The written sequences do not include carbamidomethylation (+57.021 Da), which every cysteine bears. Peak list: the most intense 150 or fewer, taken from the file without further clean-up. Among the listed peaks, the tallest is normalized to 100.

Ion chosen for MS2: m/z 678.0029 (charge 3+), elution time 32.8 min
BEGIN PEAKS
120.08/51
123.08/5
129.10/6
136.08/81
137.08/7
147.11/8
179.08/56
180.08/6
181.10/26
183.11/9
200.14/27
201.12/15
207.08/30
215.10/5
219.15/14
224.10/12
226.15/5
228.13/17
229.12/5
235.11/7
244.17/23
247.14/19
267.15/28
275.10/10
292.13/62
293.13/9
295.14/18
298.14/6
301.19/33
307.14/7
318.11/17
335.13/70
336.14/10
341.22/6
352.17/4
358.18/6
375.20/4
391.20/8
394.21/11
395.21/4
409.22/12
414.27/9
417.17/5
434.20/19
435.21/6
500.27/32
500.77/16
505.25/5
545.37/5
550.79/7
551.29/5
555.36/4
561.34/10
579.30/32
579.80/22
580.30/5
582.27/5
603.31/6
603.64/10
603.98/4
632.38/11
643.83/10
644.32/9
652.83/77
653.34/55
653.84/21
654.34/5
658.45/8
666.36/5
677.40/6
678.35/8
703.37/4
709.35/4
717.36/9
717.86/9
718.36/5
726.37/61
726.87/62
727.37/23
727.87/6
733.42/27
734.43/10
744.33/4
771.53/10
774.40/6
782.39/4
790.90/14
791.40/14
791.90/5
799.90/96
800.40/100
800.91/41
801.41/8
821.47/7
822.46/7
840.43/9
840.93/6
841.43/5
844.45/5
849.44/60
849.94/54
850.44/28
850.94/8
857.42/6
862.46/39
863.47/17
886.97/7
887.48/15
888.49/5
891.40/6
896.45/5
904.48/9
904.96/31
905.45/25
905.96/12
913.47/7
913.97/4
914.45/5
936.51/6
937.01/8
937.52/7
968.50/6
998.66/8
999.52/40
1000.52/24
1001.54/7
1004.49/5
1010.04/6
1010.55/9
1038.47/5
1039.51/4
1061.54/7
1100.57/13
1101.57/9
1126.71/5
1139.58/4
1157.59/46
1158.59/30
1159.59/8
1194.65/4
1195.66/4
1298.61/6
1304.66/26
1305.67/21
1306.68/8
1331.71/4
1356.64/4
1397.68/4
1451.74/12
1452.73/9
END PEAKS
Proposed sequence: (carb)-YQVFFFGTHETAFLGPK (prob. 99%)
PTMs: carbamylation on the N-terminus; Formula: C99H134N22O25; Theoretical neutral mass: 2030.9890 Da; Bond coverage: 16 of 16; Protein match: Hepatoma-derived growth factor (HDGF, P51858); Taxon: Homo sapiens; Observed mass: 2030.987 Da; Residues whose order the peaks leave open: none
Peak identities:
m/z 147.11: y1
m/z 244.17: y2
m/z 301.19: y3
m/z 414.27: y4
m/z 561.34: y5
m/z 632.38: y6
m/z 733.42: y7
m/z 862.46: y8
m/z 999.52: y9
m/z 500.27: y9++
m/z 1100.57: y10
m/z 550.79: y10++
m/z 1157.59: y11
m/z 579.30: y11++
m/z 1304.66: y12
m/z 652.83: y12++
m/z 1451.74: y13
m/z 726.37: y13++
m/z 799.90: y14++
m/z 849.44: y15++
m/z 913.47: y16++
m/z 207.08: b1
m/z 335.13: b2
m/z 434.20: b3
m/z 129.10: y1-H2O
m/z 226.15: y2-H2O
m/z 844.45: y8-H2O
m/z 1139.58: y11-H2O
m/z 643.83: y12-H2O++
m/z 717.36: y13-H2O++
m/z 717.86: y13-NH3++
m/z 790.90: y14-H2O++
m/z 840.43: y15-H2O++
m/z 904.96: y16-NH3++
m/z 318.11: b2-NH3
m/z 417.17: b3-NH3
m/z 179.08: a1
m/z 307.14: a2
m/z 200.14: int. QV-CO
m/z 219.15: int. VF-CO
m/z 228.13: int. QV
m/z 247.14: int. VF
m/z 267.15: int. FF-CO
m/z 295.14: int. FF
m/z 352.17: int. FFG
m/z 375.20: int. QVF
m/z 394.21: int. VFF
m/z 120.08: immonium F
m/z 136.08: immonium Y
m/z 137.08: immonium Y iso1
m/z 180.08: a1 iso1
m/z 336.14: b2 iso1
m/z 395.21: int. VFF iso1
m/z 435.21: b3 iso1
m/z 500.77: y9++ iso1
m/z 551.29: y10++ iso1
m/z 579.80: y11++ iso1
m/z 580.30: y11++ iso2
m/z 644.32: y12-H2O++ iso1
m/z 653.34: y12++ iso1
m/z 653.84: y12++ iso2
m/z 654.34: y12++ iso3
m/z 718.36: y13-NH3++ iso1
m/z 726.87: y13++ iso1
m/z 727.37: y13++ iso2
m/z 727.87: y13++ iso3
m/z 734.43: y7 iso1
m/z 791.40: y14-H2O++ iso1
m/z 791.90: y14-H2O++ iso2
m/z 800.40: y14++ iso1
m/z 800.91: y14++ iso2
m/z 801.41: y14++ iso3
m/z 840.93: y15-H2O++ iso1
m/z 841.43: y15-H2O++ iso2
m/z 849.94: y15++ iso1
m/z 850.44: y15++ iso2
m/z 850.94: y15++ iso3
m/z 863.47: y8 iso1
m/z 905.45: y16-NH3++ iso1
m/z 905.96: y16-NH3++ iso2
m/z 913.97: y16++ iso1
m/z 1000.52: y9 iso1
m/z 1101.57: y10 iso1
m/z 1158.59: y11 iso1
m/z 1159.59: y11 iso2
m/z 1305.67: y12 iso1
m/z 1306.68: y12 iso2
m/z 1452.73: y13 iso1

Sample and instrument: Species of origin: Homo sapiens. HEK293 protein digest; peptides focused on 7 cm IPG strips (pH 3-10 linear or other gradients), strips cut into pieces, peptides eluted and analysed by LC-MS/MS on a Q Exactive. The sample: run type: fraction series; strain: HEK293; material: cells; fraction: 09. Digestion protease: trypsin. MS/MS fragmentation: HCD.